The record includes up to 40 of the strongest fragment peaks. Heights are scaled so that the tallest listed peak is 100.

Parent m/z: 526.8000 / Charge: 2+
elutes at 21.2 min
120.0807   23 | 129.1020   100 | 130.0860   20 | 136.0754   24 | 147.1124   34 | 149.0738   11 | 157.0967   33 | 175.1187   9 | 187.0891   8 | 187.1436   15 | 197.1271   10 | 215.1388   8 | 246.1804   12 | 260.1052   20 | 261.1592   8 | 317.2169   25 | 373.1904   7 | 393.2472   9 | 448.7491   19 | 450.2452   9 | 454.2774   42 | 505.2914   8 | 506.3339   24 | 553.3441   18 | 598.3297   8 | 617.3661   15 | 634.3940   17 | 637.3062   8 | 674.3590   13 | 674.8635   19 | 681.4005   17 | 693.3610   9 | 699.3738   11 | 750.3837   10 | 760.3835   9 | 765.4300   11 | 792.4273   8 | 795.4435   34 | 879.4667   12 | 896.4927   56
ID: [Carbamyl]-ITNQVHGLK
Confidence: strong
Bond coverage: 7 of 8
Source protein: 26S proteasome non-ATPase regulatory subunit 7 (PSMD7, P51665)
Position in protein: 191-199
Protein's organism: Homo sapiens
Observed mass: 1051.585 Da
Marked peaks: 129.1020 [a1]; 130.0860 [y1-NH3]; 147.1124 [y1]; 157.0967 [b1]; 317.2169 [y3]; 448.7491 [y8++]; 454.2774 [y4]; 553.3441 [y5]; 681.4005 [y6]; 795.4435 [y7]; 879.4667 [y8-NH3]; 896.4927 [y8]

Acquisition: Organism: Homo sapiens. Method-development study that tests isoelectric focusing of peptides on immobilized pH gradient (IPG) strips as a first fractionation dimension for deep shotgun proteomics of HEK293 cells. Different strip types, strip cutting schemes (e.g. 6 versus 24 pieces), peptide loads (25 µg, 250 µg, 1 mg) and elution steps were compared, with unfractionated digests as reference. Proteins were proteolysed with trypsin. The experiment used HCD for fragmentation.